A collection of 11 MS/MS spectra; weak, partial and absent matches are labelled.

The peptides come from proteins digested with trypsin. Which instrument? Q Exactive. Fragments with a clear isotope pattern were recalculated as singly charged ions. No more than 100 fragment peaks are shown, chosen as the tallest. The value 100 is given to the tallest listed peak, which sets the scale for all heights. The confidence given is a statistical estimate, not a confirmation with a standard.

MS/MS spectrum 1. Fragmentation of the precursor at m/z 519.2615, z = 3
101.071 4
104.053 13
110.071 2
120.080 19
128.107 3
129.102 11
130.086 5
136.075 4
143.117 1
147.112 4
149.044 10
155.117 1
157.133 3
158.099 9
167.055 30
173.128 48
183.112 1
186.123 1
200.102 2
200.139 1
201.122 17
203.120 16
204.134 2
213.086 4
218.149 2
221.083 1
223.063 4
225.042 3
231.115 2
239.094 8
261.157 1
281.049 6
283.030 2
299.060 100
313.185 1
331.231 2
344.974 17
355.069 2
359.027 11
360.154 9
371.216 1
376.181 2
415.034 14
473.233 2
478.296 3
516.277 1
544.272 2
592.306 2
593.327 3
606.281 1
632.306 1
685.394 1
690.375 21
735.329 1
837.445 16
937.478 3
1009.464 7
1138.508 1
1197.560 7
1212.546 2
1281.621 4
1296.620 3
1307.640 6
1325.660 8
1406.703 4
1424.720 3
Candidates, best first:
  MVAQLLTVDETLGK, carrying a calcium ion in place of two protons (+37.947 Da) at an undetermined site (confidence 0.40)
  something else (confidence 0.60)
Peak identities: 101.071 is immonium Q | 104.053 is immonium M | 129.102 is y1-H2O | 130.086 is y1-NH3 | 147.112 is y1 | 186.123 is y2-H2O | 201.122 is y4-NH3^2 | 203.120 is a2 | 204.134 is y2 | 231.115 is b2 | 1009.464 is b9 | 1138.508 is b10 | 1307.640 is y12-H2O | 1325.660 is y12 | 1406.703 is y13-H2O | 1424.720 is y13

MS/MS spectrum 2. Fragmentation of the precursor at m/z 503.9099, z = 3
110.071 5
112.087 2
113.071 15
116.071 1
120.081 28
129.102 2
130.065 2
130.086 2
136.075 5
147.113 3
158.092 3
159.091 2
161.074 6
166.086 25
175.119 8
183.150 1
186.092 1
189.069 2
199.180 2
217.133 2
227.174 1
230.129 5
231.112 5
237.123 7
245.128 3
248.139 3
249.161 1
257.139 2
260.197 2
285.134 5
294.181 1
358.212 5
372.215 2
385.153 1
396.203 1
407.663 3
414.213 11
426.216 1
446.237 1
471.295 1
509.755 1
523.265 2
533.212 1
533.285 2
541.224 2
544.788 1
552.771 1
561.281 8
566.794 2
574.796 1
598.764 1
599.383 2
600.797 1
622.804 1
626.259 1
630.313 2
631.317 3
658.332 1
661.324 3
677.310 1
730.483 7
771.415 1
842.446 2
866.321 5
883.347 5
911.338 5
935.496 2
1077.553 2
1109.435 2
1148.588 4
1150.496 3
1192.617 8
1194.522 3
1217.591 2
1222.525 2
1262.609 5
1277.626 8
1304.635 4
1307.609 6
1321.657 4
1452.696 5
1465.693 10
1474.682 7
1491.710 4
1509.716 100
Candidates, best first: no confident match

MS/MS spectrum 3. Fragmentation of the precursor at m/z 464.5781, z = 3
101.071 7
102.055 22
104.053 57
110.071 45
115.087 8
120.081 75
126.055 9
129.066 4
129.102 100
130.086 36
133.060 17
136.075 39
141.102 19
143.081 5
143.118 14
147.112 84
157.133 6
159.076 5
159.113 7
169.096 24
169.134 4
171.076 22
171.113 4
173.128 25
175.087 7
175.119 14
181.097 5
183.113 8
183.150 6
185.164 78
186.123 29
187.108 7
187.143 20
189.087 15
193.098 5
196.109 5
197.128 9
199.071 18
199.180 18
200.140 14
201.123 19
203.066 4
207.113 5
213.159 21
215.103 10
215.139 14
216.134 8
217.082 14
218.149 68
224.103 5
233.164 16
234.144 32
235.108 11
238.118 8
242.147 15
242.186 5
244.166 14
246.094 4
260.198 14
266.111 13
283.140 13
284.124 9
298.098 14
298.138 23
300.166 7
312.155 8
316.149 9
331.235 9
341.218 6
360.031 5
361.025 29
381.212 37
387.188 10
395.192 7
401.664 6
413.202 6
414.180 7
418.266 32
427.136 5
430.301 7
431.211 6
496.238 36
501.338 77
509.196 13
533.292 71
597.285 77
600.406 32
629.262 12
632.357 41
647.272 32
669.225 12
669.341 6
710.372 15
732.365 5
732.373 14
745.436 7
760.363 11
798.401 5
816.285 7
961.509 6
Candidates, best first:
  MNK(+57.02)SELVDSIAK (confidence 0.70)
  something else (confidence 0.30)
Peak identities: 102.055 is immonium E | 104.053 is immonium M | 129.102 is y1-H2O | 130.086 is y1-NH3 | 147.112 is y1 | 200.140 is y2-H2O | 201.123 is y2-NH3 | 218.149 is y2 | 246.094 is b2 | 298.138 is int DSI-H2O | 316.149 is int DSI | 331.235 is y3 | 387.188 is int DSIA | 413.202 is b3-H2O | 414.180 is b3-NH3 | 418.266 is y4 | 431.211 is b3 | 533.292 is y5 | 629.262 is b5-H2O | 632.357 is y6 | 647.272 is b5 | 732.365 is a6 | 745.436 is y7 | 760.363 is b6 | 961.509 is y9

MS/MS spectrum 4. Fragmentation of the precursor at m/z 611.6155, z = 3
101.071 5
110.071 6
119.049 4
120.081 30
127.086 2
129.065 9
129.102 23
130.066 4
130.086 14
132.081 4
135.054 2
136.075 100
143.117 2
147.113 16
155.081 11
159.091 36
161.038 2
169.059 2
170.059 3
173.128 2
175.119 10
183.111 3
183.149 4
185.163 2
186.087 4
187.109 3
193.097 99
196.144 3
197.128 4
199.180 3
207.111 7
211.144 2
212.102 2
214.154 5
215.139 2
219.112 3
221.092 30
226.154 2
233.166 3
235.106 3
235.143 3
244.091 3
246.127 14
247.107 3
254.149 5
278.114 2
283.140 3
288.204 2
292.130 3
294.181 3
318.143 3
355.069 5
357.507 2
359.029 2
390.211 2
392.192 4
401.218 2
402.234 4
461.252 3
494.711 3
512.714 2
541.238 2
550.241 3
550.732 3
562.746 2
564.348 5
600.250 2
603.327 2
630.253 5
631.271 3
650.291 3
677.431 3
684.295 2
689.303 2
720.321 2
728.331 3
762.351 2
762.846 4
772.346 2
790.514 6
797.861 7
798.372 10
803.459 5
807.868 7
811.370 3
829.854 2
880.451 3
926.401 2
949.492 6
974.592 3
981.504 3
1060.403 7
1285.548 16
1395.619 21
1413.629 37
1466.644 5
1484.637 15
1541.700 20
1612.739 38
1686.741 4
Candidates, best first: unidentified

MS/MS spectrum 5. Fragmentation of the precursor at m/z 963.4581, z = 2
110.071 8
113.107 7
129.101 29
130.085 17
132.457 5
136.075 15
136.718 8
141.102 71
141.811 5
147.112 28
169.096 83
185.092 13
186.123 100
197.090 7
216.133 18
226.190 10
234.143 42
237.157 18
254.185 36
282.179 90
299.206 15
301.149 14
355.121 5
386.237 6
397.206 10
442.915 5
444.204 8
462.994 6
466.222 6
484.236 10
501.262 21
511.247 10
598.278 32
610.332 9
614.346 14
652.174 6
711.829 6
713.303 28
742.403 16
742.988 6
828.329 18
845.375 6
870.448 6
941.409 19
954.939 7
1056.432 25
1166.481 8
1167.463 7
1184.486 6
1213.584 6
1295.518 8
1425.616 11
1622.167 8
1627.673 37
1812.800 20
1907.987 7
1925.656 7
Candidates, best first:
  LK(+57.02)SDLQQDLDDSNYSK (confidence 0.90)
Precursor error: +0.1 ppm
Matched intensity: 51%
Peak identities: 129.101 is y1-H2O | 130.085 is y1-NH3 | 136.075 is immonium Y | 147.112 is y1 | 216.133 is y2-H2O | 234.143 is y2 | 282.179 is b2-NH3 | 299.206 is b2 | 386.237 is b3 | 397.206 is y3 | 444.204 is int SDLQ | 484.236 is b4-NH3 | 501.262 is b4 | 511.247 is y4 | 598.278 is y5 | 614.346 is b5 | 713.303 is y6 | 742.403 is b6 | 828.329 is y7 | 941.409 is y8 | 954.939 is precursor-NH3^2 | 1056.432 is y9 | 1166.481 is y10-H2O | 1167.463 is y10-NH3 | 1184.486 is y10 | 1213.584 is b10 | 1295.518 is y11-NH3 | 1812.800 is y15

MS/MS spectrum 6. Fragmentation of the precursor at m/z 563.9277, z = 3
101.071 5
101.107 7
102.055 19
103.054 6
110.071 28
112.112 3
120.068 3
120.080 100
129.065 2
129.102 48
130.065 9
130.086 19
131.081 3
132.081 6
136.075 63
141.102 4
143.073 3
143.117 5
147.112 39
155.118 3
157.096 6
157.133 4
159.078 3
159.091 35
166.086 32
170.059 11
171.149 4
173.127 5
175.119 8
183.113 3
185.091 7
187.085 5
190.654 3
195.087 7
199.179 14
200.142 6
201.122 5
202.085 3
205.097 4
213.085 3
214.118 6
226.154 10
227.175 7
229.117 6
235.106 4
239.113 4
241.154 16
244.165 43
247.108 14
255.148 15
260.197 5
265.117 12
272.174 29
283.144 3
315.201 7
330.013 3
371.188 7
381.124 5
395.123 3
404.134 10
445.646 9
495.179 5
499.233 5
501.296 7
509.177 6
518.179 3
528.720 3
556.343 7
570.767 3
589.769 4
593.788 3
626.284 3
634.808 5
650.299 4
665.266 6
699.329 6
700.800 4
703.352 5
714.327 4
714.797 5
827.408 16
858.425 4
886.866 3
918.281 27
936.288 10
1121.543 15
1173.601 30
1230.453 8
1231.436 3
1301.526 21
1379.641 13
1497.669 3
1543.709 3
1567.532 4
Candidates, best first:
  EYEFAEEVVGGVVPK, carrying a calcium ion in place of two protons (+37.947 Da) at an undetermined site (confidence 0.90)
Peak identities: 101.107 is immonium K | 102.055 is a1 | 120.080 is immonium F | 129.102 is y1-H2O | 130.086 is y1-NH3 | 136.075 is immonium Y | 147.112 is y1 | 214.118 is int VGG | 226.154 is y2-H2O | 244.165 is y2 | 265.117 is a2 | 556.343 is y6 | 634.808 is y12^2 | 699.329 is y13^2 | 918.281 is b7-H2O | 936.288 is b7 | 1121.543 is y11 | 1230.453 is b11-H2O | 1379.641 is y13-H2O | 1543.709 is y14-NH3

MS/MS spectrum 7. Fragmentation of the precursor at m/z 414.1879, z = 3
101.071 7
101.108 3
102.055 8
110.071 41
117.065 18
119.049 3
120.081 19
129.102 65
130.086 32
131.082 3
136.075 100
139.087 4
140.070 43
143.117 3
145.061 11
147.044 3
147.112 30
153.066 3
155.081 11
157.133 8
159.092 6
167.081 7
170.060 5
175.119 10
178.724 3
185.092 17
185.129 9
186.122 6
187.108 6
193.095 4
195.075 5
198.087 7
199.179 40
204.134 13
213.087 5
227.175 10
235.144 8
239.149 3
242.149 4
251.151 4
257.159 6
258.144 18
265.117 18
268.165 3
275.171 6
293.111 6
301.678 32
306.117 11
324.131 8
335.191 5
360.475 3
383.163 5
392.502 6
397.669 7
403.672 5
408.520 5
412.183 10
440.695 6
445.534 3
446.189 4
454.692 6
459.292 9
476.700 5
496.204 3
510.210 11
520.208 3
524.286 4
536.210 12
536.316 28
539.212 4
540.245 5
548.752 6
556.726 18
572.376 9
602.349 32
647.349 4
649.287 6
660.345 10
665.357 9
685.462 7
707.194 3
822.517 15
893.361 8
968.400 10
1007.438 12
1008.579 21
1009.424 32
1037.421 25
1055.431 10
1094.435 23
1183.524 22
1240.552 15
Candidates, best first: not identified

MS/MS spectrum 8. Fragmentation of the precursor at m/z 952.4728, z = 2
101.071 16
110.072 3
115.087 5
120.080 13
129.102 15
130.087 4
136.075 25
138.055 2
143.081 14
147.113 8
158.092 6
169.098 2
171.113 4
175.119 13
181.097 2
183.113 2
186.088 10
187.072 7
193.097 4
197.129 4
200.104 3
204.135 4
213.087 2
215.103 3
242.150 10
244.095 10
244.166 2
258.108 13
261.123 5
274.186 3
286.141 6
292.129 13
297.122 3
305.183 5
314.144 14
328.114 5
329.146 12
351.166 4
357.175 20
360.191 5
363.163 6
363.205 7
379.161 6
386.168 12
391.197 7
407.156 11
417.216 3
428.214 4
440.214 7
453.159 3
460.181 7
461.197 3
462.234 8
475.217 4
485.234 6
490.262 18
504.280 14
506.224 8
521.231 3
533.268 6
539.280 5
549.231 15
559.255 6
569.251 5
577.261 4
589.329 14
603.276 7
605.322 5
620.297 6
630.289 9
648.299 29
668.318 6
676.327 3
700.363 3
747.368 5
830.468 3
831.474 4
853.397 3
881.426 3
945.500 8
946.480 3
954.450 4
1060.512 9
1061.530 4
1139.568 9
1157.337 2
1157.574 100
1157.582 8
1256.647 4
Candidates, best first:
  AAVDAGYVPN(+0.98)DLQVGQTGK (confidence 0.98)
Precursor error: -0.7 ppm
Matched intensity: 44%
Peak identities: 101.071 is immonium Q | 115.087 is a2 | 129.102 is y1-H2O | 130.087 is y1-NH3 | 136.075 is immonium Y | 143.081 is b2 | 147.113 is y1 | 204.135 is y2 | 242.150 is b3 | 244.095 is int DAG | 286.141 is int AVD | 292.129 is int AGY | 305.183 is y3 | 328.114 is int PN(+0.98)D | 357.175 is b4 | 360.191 is int YVP | 391.197 is int AGYV | 407.156 is int DAGY | 417.216 is int GYVP | 428.214 is b5 | 475.217 is int YVPN(+0.98) | 485.234 is b6 | 490.262 is y5 | 589.329 is y6 | 630.289 is b7-H2O | 648.299 is b7 | 700.363 is y7-NH3 | 747.368 is b8 | 830.468 is y8 | 881.426 is y17^2 | 945.500 is y9 | 1060.512 is y10 | 1139.568 is y11-H2O | 1157.582 is y11 | 1256.647 is y12

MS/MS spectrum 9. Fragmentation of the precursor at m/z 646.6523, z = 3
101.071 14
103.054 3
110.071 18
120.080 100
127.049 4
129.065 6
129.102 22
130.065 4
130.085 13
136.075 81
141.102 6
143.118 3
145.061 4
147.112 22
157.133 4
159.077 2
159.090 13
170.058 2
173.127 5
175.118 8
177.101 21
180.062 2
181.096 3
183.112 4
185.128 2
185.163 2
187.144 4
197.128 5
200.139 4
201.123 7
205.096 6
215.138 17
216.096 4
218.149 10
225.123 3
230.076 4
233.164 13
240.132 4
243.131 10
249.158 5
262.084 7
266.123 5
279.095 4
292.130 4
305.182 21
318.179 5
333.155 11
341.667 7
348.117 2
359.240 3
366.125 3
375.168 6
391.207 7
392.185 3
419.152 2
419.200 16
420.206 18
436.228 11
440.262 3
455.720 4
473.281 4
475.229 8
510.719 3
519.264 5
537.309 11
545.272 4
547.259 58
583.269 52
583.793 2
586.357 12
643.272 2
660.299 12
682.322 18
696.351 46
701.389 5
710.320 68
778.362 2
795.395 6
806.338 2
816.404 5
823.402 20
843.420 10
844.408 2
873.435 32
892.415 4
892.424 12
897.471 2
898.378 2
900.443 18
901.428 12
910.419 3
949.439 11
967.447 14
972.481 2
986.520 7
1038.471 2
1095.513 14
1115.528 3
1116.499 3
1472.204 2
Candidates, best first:
  M(+15.99)NLGLDYQLGDDINALR with an M+1 precursor (confidence 0.98)
Matched intensity: 18%
Peak identities: 101.071 is immonium Q | 136.075 is immonium Y | 175.118 is y1 | 262.084 is b2 | 359.240 is y3 | 375.168 is b3 | 473.281 is y4 | 545.272 is b5 | 586.357 is y5 | 643.272 is b6-NH3 | 660.299 is b6 | 701.389 is y6 | 806.338 is b7-NH3 | 873.435 is y8 | 986.520 is y9

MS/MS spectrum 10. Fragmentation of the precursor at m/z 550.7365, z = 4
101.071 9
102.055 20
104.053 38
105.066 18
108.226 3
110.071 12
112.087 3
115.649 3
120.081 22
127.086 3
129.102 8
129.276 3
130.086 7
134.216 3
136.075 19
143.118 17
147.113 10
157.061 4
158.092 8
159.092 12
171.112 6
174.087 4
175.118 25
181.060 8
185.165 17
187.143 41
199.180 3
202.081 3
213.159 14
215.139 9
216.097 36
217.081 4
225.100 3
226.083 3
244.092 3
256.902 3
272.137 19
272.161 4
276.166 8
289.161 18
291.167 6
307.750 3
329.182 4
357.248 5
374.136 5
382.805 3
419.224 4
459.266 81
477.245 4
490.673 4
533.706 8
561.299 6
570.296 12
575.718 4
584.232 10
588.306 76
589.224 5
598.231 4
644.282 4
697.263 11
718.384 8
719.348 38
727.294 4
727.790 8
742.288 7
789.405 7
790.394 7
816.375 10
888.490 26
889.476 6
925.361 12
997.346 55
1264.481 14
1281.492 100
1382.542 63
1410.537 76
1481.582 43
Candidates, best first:
  SQLDNAQSDVANEAMEGINR and a calcium ion in place of two protons (+37.947 Da), position not fixed by the fragments (confidence 0.90)
Peak identities: 101.071 is immonium Q | 102.055 is immonium E | 104.053 is immonium M | 112.087 is immonium R-NH3 | 143.118 is int VA-CO | 158.092 is y1-NH3 | 171.112 is int VA | 175.118 is y1 | 216.097 is b2 | 226.083 is int NE-H2O | 244.092 is int NE | 272.137 is y2-NH3 | 289.161 is y2 | 329.182 is b3 | 459.266 is y4 | 570.296 is y5-H2O | 588.306 is y5 | 719.348 is y6 | 997.346 is b9 | 1264.481 is b12-NH3 | 1281.492 is b12 | 1382.542 is a13 | 1410.537 is b13 | 1481.582 is b14

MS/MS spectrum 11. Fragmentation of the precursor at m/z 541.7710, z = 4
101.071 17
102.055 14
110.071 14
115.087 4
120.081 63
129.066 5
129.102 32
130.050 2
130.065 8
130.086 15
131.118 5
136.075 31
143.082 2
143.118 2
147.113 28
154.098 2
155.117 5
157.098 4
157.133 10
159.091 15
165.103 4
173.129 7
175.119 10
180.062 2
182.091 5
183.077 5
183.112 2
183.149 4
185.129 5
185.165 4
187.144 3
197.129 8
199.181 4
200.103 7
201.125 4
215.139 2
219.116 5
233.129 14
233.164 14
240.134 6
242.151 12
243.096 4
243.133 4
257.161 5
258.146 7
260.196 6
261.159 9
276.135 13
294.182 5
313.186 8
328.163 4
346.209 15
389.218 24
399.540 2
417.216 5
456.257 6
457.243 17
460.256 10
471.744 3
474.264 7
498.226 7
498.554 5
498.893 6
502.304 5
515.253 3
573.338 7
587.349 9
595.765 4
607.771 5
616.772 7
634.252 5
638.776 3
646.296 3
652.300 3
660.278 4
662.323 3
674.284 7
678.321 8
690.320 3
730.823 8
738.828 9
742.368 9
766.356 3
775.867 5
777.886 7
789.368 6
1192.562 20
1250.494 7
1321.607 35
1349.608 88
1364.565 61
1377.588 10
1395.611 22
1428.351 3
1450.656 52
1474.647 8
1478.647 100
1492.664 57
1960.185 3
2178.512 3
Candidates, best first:
  IFQLAVPYSYEEVLQAQK + a calcium ion in place of two protons (+37.947 Da) (site open) (confidence 0.90)
Peak identities: 101.071 is immonium Q | 102.055 is immonium E | 120.081 is immonium F | 129.102 is y1-H2O | 130.086 is y1-NH3 | 136.075 is immonium Y | 147.113 is y1 | 157.133 is int LA-CO | 185.129 is int LA | 197.129 is int VP | 200.103 is int QA | 233.164 is a2 | 242.151 is int QL | 257.161 is y2-H2O | 258.146 is y2-NH3 | 261.159 is b2 | 276.135 is int FQ | 294.182 is y5^2 | 313.186 is int QLA | 328.163 is int QAQ | 346.209 is y3 | 389.218 is b3 | 456.257 is y4-H2O | 457.243 is y4-NH3 | 460.256 is int FQLA | 474.264 is y4 | 502.304 is b4 | 573.338 is b5 | 587.349 is y5 | 607.771 is y10-H2O^2 | 616.772 is y10^2 | 1321.607 is a11 | 1349.608 is b11 | 1377.588 is y11-H2O | 1395.611 is y11 | 1450.656 is a12 | 1474.647 is y12-H2O | 1478.647 is b12 | 1492.664 is y12